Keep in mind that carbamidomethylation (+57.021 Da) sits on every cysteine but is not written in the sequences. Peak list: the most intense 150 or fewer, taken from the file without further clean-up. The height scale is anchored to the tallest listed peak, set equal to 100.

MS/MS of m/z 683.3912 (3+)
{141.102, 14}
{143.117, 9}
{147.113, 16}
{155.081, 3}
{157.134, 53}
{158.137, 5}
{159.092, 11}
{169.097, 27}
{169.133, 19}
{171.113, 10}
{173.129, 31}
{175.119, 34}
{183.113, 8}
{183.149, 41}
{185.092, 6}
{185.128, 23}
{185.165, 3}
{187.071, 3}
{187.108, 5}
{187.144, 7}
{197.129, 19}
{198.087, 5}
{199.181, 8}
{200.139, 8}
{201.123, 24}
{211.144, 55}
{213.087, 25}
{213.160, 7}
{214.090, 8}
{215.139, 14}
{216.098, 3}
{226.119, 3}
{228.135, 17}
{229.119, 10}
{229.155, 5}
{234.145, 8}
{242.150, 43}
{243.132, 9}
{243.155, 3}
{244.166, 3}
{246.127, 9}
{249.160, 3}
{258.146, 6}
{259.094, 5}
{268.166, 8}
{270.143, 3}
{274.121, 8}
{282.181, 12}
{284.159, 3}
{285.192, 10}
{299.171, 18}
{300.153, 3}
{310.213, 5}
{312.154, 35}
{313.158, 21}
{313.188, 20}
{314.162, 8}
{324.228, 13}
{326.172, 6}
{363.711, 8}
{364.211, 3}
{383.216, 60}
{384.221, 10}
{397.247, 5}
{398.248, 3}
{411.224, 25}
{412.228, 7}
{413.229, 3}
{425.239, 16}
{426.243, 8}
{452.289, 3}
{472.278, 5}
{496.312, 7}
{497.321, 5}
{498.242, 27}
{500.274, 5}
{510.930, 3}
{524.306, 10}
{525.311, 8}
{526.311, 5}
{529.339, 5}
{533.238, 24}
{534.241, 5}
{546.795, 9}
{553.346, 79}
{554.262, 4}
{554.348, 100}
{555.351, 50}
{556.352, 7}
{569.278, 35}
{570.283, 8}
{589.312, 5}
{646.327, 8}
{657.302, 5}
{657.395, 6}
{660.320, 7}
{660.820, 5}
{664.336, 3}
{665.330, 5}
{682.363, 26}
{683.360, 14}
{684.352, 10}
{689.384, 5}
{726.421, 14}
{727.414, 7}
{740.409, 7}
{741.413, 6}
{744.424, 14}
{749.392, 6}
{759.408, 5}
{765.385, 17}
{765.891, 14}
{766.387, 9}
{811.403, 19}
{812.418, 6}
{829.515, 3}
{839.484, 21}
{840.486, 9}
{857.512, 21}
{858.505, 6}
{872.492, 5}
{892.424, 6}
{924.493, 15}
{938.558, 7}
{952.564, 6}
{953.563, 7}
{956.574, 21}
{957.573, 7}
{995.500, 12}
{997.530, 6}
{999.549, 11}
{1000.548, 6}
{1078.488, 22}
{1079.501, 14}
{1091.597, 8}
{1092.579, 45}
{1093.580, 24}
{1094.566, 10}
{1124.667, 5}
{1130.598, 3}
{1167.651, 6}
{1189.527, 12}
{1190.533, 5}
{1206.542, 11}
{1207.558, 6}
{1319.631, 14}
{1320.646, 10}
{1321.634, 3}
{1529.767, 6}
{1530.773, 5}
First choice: KISSIQSIVPALEIAN(deam)AHR
Match confidence: confident, 99%
Error: +4.5 ppm | Matched intensity: 25% | Cleavages seen: 11 of 18 | Protein's organism: Homo sapiens | Residues the ladder does not order: K1-I5, P10-A11, E13-I14, A17-H18
Annotated peaks:
383.216: y3
1092.579: y10
569.278: y5
175.119: y1
498.242: y4
411.224: internal PALE
1093.580: y10 M+1
857.512: b8
956.574: b9
811.403: y7
924.493: y8
726.421: b7-18
744.424: b7
282.181: internal PAL
384.221: y3 M+1
524.306: internal PALEI
546.795: y10^2+
570.283: y5 M+1
268.166: internal VPA
363.711: b7-18^2+
412.228: internal PALE M+1
938.558: b9-18
957.573: b9 M+1
657.395: b6
310.213: internal IVP
1124.667: b11
665.330: y6-17
397.247: internal SIVP
529.339: b5
413.229: internal PALE M+2
364.211: b7-18^2+ M+1
829.515: a8
300.153: internal IAN(deam)

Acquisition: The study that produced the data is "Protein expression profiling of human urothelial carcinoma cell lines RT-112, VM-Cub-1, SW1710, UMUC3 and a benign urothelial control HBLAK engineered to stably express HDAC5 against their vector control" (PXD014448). In terms of species, the sample is from Homo sapiens. Cells lysed in urea/thiourea/CHAPS buffer, proteins stacked in acrylamide gel, in-gel trypsin digestion; label-free LC-MS on Ultimate 3000 RSLC with 2 h gradient and Q Exactive Plus, data-dependent top10; MaxQuant LFQ. Experimental condition: strain: SW1710; material: cultured cells; genotype: empty vector control; health: urothelial carcinoma; medium: DMEM GlutaMAX with 10% fetal calf serum. Enzyme used for proteolysis: trypsin. Which fragmentation method? HCD.